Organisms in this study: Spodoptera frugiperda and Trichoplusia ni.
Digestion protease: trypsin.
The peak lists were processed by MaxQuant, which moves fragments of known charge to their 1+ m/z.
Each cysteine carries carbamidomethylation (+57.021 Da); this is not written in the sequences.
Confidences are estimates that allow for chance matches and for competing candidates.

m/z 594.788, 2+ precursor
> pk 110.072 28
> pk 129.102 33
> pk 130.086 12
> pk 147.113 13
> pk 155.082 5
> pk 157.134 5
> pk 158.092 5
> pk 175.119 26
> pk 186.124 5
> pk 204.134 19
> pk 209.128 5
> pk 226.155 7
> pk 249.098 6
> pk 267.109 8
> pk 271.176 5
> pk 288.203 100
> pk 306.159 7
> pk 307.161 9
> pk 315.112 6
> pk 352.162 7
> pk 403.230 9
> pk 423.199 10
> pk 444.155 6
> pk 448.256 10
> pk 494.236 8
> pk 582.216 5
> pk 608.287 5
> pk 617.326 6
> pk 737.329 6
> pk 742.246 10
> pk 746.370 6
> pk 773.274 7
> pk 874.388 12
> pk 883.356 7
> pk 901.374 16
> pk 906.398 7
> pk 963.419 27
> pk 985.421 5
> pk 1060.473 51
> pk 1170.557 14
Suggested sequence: KPGCEVDDLR
Reliability: 0.99
Modifications: only the fixed ones
Intensity explained: 55%
Cleavages seen: 8 of 9
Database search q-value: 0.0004
Peak assignments: y2 = 288.203, y9 = 1060.473, y8 = 963.419, y1 = 175.119, b8 = 901.374, y3 = 403.230, b2 = 226.155, y7 = 906.398, b8-H2O = 883.356, y5 = 617.326, internal PGC = 315.112, y6 = 746.370, internal PGCE = 444.155, y1-NH3 = 158.092, y2-NH3 = 271.176, b2-NH3 = 209.128, internal PG = 155.082